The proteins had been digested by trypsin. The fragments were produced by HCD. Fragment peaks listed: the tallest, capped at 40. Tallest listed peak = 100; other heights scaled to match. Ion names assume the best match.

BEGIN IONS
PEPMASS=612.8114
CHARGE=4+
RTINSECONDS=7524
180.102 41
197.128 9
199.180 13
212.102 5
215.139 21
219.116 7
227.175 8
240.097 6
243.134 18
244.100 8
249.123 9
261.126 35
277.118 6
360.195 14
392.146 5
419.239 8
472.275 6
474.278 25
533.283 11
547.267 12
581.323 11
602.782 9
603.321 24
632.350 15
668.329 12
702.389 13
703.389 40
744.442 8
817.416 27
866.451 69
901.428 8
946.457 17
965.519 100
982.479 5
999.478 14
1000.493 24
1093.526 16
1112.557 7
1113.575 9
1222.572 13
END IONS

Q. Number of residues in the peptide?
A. The peptide is 23 residues long.

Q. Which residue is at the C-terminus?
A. R (arginine).

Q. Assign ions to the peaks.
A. 817.416 -> y8, 474.278 -> y5, 1000.493 -> b10, 603.321 -> y6, 215.139 -> a2, 243.134 -> b2, 946.457 -> y9, 1093.526 -> y10, 702.389 -> y7, 1222.572 -> y11, 547.267 -> y10(2+), 668.329 -> y12(2+), 1113.575 -> b11, 602.782 -> y11-18(2+), 901.428 -> b9, 392.146 -> internal-FED, 982.479 -> b10-18

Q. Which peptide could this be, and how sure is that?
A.
  IEEDKATGGVILEFEDVEGGGKR	99%
Probable second peptide in the scan: IM(ox)VYAVNPFR [z=2] - 261.126 -> b2, 360.195 -> b3, 419.239 -> y3, 533.283 -> y4, 632.350 -> y5, 703.389 -> y6, 866.451 -> y7, 965.519 -> y8, 1112.557 -> y9